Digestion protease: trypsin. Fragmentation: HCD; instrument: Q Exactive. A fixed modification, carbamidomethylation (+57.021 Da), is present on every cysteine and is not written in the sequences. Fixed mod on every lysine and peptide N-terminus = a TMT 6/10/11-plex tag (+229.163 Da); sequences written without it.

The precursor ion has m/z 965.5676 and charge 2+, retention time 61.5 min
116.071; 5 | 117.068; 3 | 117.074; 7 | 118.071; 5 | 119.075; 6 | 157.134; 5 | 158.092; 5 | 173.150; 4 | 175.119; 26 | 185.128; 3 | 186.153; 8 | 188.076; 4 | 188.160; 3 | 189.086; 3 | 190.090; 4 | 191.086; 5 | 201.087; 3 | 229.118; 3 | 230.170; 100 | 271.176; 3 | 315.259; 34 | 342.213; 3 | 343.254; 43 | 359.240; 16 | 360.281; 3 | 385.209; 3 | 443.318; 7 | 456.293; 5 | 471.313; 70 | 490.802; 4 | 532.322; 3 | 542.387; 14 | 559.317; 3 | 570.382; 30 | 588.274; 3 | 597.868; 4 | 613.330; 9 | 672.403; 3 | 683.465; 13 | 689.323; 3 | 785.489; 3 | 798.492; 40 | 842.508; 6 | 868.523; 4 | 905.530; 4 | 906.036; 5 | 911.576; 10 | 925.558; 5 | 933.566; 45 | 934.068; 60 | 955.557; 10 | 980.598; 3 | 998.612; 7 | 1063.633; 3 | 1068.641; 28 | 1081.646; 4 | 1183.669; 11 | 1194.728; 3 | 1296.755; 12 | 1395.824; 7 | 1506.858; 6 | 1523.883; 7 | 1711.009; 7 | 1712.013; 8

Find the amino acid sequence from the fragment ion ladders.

A precursor at m/z 965.5676 with charge 2+ means a neutral mass of 1929.121 Da.

y series from the C-terminal end, starting value H2O + H+ (19.018):
y1 175.119: +156.101 = R
y3 359.240: +184.121 = possibly A + L/I
y5 559.317: +200.077 = possibly A + E
y6 672.403: +113.086 = L/I
y7 785.489: +113.086 = L/I
The gap from the last y ion to the whole peptide (MH+) is 1144.64, which corresponds to residues left unassigned

The b series goes from the N-terminus, and its starting value is a proton (1.007):
b1 343.254: +342.247 = L/I with the terminal +229.16
b2 471.313: +128.059 = Q
b3 570.382: +99.069 = V
b4 683.465: +113.083 = L/I
b5 798.492: +115.027 = D
b6 911.576: +113.084 = L/I
b7 998.612: +87.036 = S

The complement of y 785.489 lies 147.03 from b 998.612: M(+15.99)

Together the steps give LQVLDLSM(+15.99)LL{200.077}{184.121}R, with each open stretch written as its mass. Any L could be I.

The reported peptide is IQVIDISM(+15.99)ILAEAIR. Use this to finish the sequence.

Gap 200.077 -> AE (200.080)
Gap 184.121 -> AI (184.121)
Total: 1929.117 Da calculated, 1929.121 Da from the precursor.

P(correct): 99%
Explained peaks: int. LA-CO (157.134), y(1)-NH3 (158.092), y(1) (175.119), int. LA (185.128), int. AE (201.087), int. ID (229.118), intact tag (230.170), y(2)-NH3 (271.176), a(1) (315.259), y(3)-NH3 (342.213), b(1) (343.254), y(3) (359.240), int. LAEA (385.209), a(2) (443.318), b(2) (471.313), a(3) (542.387), y(5) (559.317), b(3) (570.382), y(6) (672.403), b(4) (683.465), y(7) (785.489), b(5) (798.492), y(8)-CH4SO (868.523), b(6) (911.576), precursor-CH4SO²⁺ (933.566), precursor-CH4SO²⁺ isotope (934.068), y(9)-CH4SO (955.557), b(7)-H2O (980.598), b(7) (998.612), y(10)-CH4SO (1068.641), b(8)-CH4SO (1081.646), y(11)-CH4SO (1183.669), b(9)-CH4SO (1194.728), y(12)-CH4SO (1296.755), y(13)-CH4SO (1395.824), y(14)-CH4SO (1523.883)